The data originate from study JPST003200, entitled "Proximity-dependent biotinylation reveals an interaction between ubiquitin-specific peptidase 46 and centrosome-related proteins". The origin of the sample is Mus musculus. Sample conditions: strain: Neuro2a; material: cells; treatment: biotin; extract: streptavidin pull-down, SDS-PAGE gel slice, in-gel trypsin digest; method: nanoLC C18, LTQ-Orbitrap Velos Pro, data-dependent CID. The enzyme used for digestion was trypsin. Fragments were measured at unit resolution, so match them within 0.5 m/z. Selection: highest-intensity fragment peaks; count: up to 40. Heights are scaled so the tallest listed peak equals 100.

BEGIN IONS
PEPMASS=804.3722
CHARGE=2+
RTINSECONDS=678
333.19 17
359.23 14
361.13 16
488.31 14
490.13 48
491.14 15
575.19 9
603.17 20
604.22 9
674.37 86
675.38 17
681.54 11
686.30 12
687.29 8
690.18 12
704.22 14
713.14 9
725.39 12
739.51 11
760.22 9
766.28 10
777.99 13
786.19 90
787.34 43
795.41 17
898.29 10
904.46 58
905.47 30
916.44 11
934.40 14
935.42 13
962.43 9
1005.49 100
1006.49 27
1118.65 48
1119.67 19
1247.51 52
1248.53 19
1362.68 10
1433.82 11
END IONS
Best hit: C[+71.0371]WELTTEGEEIAR
Assignment confidence: fair
Identified fragments: 333.19 = a2, 359.23 = y3, 361.13 = b2, 488.31 = y4, 490.13 = b3, 491.14 = b3 M+1, 575.19 = a4, 603.17 = b4, 604.22 = b4 M+1, 674.37 = y6, 675.38 = y6 M+1, 686.30 = b5-H2O, 704.22 = b5, 795.41 = p-H2O²⁺, 904.46 = y8, 905.47 = y8 M+1, 916.44 = b7-H2O, 934.40 = b7, 1005.49 = y9, 1006.49 = y9 M+1, 1118.65 = y10, 1119.67 = y10 M+1, 1247.51 = y11, 1248.53 = y11 M+1, 1362.68 = b11, 1433.82 = y12 or b12